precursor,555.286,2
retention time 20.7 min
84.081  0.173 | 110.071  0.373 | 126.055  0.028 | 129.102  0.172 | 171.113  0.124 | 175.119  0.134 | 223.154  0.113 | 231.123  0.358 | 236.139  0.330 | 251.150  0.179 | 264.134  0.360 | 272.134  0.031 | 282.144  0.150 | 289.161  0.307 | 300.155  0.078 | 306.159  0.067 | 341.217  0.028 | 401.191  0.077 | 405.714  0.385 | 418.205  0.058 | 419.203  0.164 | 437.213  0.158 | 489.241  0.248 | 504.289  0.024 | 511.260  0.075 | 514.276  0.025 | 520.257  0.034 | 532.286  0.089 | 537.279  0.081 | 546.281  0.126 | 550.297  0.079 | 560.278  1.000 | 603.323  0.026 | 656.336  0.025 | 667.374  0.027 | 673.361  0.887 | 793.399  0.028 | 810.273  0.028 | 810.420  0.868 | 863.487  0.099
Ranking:
#1 [+42.0106]-EKHLAAENR (80%)
#2 EK[+42.0106]HLAAENR (5%)
The peaks do not settle the modification site.
Source protein: Myosin-9 (Myh9, Q8VDD5)
Location: 859-867
Taxon: Mus musculus
Fragment matches for the first candidate: 175.119 y1+ +R; 289.161 y2+ +N; 418.205 y3+ +E; 489.241 y4+ +A; 560.278 y5+ +A; 673.361 y6+ +L; 810.420 y7+ +H; 405.714 y7++; 300.155 b2+ +[+42.0106]-EK; 437.213 b3+ +H; 550.297 b4+ +L; 272.134 y2-NH3+; 656.336 y6-NH3+; 793.399 y7-NH3+; 282.144 b2-H2O+; 419.203 b3-H2O+; 532.286 b4-H2O+; 603.323 b5-H2O+; 546.281 prec-H2O++; 223.154 internal HL-CO; 251.150 internal HL; 84.081 K-NH3 immonium; 110.071 H immonium

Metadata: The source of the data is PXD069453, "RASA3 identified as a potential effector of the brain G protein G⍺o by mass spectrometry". The sample originates from Mus musculus. Recorded for this sample: material: whole brain lysate immunoprecipitate; treatment: anti-Gαo IP, GTPγS; dose: 100 µM nucleotide; extract: gel plug in-gel tryptic digest. enzyme=trypsin. The instrument in this experiment was Q Exactive Plus.